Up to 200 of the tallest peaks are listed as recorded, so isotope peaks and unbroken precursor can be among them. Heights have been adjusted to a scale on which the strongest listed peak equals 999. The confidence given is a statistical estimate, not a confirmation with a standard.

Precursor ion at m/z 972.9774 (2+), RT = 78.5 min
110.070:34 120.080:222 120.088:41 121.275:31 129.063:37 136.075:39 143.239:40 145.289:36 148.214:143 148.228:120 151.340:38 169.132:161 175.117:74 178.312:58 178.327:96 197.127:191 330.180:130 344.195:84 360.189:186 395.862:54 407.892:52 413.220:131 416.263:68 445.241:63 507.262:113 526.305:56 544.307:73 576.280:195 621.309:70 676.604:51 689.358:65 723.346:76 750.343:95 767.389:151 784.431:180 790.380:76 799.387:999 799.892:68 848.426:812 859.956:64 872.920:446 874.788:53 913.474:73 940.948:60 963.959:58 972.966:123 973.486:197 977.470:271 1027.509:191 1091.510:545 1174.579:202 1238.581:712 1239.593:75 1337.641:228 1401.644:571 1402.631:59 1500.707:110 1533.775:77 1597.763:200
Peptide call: ISFPVYFNEPTSM(+15.99)LQR
Match confidence: 0.99
Mods: oxidation on M13
Chemical formula: C89H133N21O26S
Intensity explained: 79%
Cleavages seen: 10 of 15
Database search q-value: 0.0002
Order not shown by the fragments: I1-S2, P10-M13, L14-Q15
Identified fragments: 175.12 (y1 +R), 416.26 (y3 +LQ), 848.43 (y7), 977.47 (y8 +E), 1091.51 (y9 +N), 1238.58 (y10 +F), 1401.64 (y11 +Y), 1500.71 (y12 +V), 1597.76 (y13 +P), 799.39 (y13^2+), 872.92 (y14^2+ +F), 445.24 (b4), 544.31 (b5 +V), 784.43 (y7-CH4SO), 913.47 (y8-CH4SO), 1027.51 (y9-CH4SO), 1174.58 (y10-CH4SO), 1337.64 (y11-CH4SO), 767.39 (y13-CH4SO^2+), 790.38 (y13-H2O^2+), 330.18 (b3-H2O), 526.31 (b5-H2O), 689.36 (b6-H2O), 169.13 (int. PV-CO), 197.13 (int. PV), 344.20 (int. FPV), 360.19 (int. PVY), 507.26 (int. FPVY), 750.34 (int. PVYFNE), 120.08 (imm. F), 136.08 (imm. Y), 799.89 (y13^2+ isotope), 1239.59 (y10 isotope)

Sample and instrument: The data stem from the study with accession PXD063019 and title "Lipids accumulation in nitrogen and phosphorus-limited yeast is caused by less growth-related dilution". The study's record names Yarrowia lipolytica and Rhodotorula toruloides. Sample conditions: strain: IFO0880; material: cells; method: label-free data-dependent acquisition, Orbitrap Fusion Lumos. Digestion of the proteins employed trypsin. Note that fragmentation was by HCD.